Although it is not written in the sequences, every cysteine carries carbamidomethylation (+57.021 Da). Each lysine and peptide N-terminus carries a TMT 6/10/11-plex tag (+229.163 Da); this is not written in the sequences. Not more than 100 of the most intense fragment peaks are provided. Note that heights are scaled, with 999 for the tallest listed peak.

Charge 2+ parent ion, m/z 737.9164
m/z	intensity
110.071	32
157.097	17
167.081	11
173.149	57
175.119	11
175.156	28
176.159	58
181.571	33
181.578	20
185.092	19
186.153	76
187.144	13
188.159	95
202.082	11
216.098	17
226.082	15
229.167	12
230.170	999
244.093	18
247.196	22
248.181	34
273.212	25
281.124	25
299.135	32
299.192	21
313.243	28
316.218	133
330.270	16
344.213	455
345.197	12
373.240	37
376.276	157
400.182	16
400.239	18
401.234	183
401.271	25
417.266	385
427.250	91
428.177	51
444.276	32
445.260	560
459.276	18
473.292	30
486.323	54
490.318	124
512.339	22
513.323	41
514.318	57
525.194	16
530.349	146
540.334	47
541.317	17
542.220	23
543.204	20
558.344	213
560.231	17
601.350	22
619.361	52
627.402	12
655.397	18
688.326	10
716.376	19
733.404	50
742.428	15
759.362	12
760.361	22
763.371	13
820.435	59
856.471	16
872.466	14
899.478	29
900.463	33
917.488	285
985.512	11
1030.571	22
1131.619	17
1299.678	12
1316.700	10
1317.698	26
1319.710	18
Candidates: {"NTLPSNENK": "99%"}
Modifications: only the fixed ones
Elemental formula: C57[13C]8H109N15[15N]2O21
Monoisotopic mass: 1473.8193 Da
Precursor error: -0.7 ppm
Share of listed intensity explained: 77%
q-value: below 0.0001
From protein: Thymosin beta 15b like (Tmsb15l, Q8C0W0)
Residues: 27-35
Peak identities:
157.097 → PS-CO internal
167.081 → PS-H2O internal
185.092 → PS internal
202.082 → SN internal
216.098 → NE-CO internal
226.082 → NE-H2O internal
230.170 → cleaved tag
244.093 → NE internal
281.124 → PSN-H2O internal
299.135 → PSN internal
316.218 → a1
344.213 → b1
376.276 → y1
417.266 → a2
427.250 → b2-H2O
428.177 → PSNE internal
445.260 → b2
473.292 → y2-NH3
490.318 → y2
530.349 → a3
540.334 → b3-H2O
541.317 → b3-NH3
542.220 → PSNEN internal
558.344 → b3
601.350 → y3-H2O
619.361 → y3
627.402 → a4
655.397 → b4
716.376 → y4-NH3
733.404 → y4
742.428 → b5
820.435 → y5
856.471 → b6
899.478 → y6-H2O
900.463 → y6-NH3
917.488 → y6
985.512 → b7
1030.571 → y7
1131.619 → y8

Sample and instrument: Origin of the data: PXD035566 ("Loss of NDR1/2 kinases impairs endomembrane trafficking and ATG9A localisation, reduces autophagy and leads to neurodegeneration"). The sample analysed here came from Mus musculus. Sample conditions: strain: C57BL/6J background; material: hippocampus; time: postnatal day 20; extract: total proteome (phospho-enrichment flow-through), high-pH reversed-phase fraction; tmt mix: 5 control and 5 Ndr1/2 double knockout hippocampi; fraction: high-pH fraction 4. Peptides were produced with trypsin as the protease. The fragmentation method was HCD, and the measurements were made on Orbitrap Eclipse.